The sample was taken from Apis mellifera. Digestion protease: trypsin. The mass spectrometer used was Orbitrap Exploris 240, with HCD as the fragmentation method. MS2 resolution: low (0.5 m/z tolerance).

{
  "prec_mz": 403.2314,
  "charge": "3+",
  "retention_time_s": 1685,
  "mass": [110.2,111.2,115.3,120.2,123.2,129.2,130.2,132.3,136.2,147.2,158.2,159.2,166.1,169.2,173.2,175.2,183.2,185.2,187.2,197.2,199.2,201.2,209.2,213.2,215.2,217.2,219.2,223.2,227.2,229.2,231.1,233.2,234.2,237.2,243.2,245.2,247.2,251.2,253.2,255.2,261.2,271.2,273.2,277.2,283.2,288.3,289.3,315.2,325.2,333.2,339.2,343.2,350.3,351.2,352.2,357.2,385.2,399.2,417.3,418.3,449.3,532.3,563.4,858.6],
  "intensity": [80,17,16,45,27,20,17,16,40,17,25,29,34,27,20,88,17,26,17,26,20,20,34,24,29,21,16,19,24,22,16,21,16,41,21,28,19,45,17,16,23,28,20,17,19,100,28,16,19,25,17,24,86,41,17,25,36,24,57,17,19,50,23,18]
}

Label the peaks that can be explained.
{"175.2": "y_1 +R", "288.3": "y_2 +I", "417.3": "y_3 +E", "209.2": "y_3^2", "532.3": "y_4 +D", "858.6": "y_7 +VNL", "213.2": "b_2 +VI", "350.3": "b_3 +H", "449.3": "b_4 +V", "563.4": "b_5 +N", "271.2": "y_2-NH3", "399.2": "y_3-H2O", "273.2": "b_5-H2O^2", "185.2": "a_2", "110.2": "immonium H", "418.3": "y_3 iso1"}

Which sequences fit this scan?
1. VIHVNLDEIR: 0.99

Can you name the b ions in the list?
b2, b3, b4 and b5.

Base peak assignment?
What appears at m/z 288.3 is y_2, namely the last 2 residues (IR), charge 1+.

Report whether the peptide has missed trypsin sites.
Missed cleavages: none.